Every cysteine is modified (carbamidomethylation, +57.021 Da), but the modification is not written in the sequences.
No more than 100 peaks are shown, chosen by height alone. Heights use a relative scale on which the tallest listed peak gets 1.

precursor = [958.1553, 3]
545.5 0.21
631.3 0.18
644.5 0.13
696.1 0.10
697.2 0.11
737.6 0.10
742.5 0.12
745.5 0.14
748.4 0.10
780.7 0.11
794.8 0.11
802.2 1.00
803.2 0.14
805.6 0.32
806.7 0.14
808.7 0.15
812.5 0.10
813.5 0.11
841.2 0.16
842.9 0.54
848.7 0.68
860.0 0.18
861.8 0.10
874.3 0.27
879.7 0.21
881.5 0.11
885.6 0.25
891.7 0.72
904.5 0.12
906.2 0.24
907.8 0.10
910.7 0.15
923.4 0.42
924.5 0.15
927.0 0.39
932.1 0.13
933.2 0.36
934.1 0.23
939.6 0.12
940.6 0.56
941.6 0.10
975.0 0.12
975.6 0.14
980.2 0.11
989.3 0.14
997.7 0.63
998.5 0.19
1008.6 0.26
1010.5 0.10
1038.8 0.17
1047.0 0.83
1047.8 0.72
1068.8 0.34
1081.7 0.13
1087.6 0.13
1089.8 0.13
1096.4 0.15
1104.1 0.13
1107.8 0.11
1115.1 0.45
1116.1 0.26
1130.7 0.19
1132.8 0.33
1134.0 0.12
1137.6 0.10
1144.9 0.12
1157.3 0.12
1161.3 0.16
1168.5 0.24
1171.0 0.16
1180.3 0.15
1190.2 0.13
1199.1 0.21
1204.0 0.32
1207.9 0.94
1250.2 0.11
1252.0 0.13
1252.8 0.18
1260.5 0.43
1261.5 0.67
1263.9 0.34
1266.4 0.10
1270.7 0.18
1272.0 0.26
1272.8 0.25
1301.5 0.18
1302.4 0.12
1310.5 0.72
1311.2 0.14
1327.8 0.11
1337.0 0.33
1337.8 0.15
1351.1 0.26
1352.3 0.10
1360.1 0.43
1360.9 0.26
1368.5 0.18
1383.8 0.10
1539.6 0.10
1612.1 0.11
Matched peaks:
| m/z | ion |
|---|---|
| 923.4 | y9 |
| 1261.5 | y12 |
| 696.1 | y13++ |
| 745.5 | y14++ |
| 802.2 | y15++ |
| 933.2 | y17++ |
| 997.7 | y18++ |
| 1047.0 | y19++ |
| 1115.1 | y20++ |
| 1207.9 | y22++ |
| 805.6 | y22+++ |
| 1272.0 | y23++ |
| 848.7 | y23+++ |
| 1337.0 | y24++ |
| 891.7 | y24+++ |
| 1008.6 | b9 |
| 1270.7 | b11 |
| 975.6 | b17++ |
| 1068.8 | b19++ |
| 1132.8 | b20++ |
| 1204.0 | b22++ |
| 1260.5 | b23++ |
| 1310.5 | b24++ |
| 1360.1 | b25++ |
| 1137.6 | b10-H2O |
| 924.5 | y9 iso1 |
First choice: SLEEGQK(+8)VEFDIVEGDR(+10)GEQAANVVK(+8)
Assignment confidence: confident
PTMs: a heavy SILAC label on K7, a heavy SILAC label on R17 and a heavy SILAC label on K26
Chemical formula: C103[13C]18H196N26[15N]8O45
Explained intensity: 47%
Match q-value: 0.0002
Source protein: Cold shock protein CspA (cspC, A0A0H3K7M2)
Organism: Staphylococcus aureus
Order not shown by the fragments: S1-L2, G5-Q6, F10-D11, G15-R17, G18-E19

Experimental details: Organism of origin: Staphylococcus aureus subsp. aureus str. Newman. The enzyme used for digestion was trypsin. For these spectra the fragmentation method was CID. Fragment m/z values are accurate only to about 0.5.